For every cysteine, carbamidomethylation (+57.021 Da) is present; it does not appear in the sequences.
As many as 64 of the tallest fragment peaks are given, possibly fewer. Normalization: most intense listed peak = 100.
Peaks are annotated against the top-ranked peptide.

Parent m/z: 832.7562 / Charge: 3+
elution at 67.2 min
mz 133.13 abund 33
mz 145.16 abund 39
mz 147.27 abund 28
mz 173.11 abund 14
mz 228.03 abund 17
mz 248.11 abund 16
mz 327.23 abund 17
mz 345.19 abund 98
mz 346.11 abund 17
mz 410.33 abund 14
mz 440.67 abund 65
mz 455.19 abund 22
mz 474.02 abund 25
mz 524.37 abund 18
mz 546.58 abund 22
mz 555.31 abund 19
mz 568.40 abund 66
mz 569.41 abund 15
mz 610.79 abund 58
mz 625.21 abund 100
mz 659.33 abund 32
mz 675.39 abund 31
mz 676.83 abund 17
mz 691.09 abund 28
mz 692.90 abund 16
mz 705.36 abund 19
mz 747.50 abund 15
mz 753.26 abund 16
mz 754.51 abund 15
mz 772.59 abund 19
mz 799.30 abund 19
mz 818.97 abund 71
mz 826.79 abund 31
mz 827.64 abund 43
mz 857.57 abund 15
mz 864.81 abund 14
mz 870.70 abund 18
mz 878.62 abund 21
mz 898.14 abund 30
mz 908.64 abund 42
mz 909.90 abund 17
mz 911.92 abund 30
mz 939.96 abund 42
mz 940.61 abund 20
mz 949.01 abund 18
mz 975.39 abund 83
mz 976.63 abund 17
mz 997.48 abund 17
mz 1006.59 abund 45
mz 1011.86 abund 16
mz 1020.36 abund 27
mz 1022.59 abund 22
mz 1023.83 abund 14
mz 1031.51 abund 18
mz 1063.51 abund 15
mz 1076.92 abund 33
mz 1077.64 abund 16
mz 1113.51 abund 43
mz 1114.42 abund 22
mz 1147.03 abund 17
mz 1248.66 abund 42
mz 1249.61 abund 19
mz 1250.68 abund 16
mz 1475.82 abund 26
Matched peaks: [(147.27, "y1 +K"), (248.11, "y2 +T"), (345.19, "y3 +P"), (675.39, "y6 +GCI"), (975.39, "y8 +NW"), (1248.66, "y10 +CL"), (1475.82, "y13 +GGI"), (1063.51, "y18++"), (1113.51, "y19++ +V"), (799.30, "y21+++ +AV"), (173.11, "b2 +TA"), (908.64, "b8"), (455.19, "b8++"), (568.40, "b11++ +LGG"), (625.21, "b12++ +I"), (911.92, "b16++"), (939.96, "b17++ +G"), (1020.36, "b18++ +C"), (1076.92, "b19++ +I"), (327.23, "y3-H2O"), (754.51, "b7-NH3"), (145.16, "a2"), (826.79, "p-H2O+++"), (1249.61, "y10 M+1")]
Leading candidate: TAVVDREHLGGICLNWGCIPTK, 99%
Elemental formula: C108H174N32O32S2
Monoisotopic mass: 2495.2413 Da
Observed mass: 2495.247 Da
Order not fixed by the main ion series: D5-H8, C13-L14, N15-W16

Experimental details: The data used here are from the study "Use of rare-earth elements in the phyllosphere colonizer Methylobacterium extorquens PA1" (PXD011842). This sample is of Methylorubrum extorquens PA1 origin. Sample details: strain: PA1; material: bacterial cells. Digestion protease: trypsin. Run on Orbitrap Fusion, fragmented with HCD. MS2 resolution: low (0.5 m/z tolerance).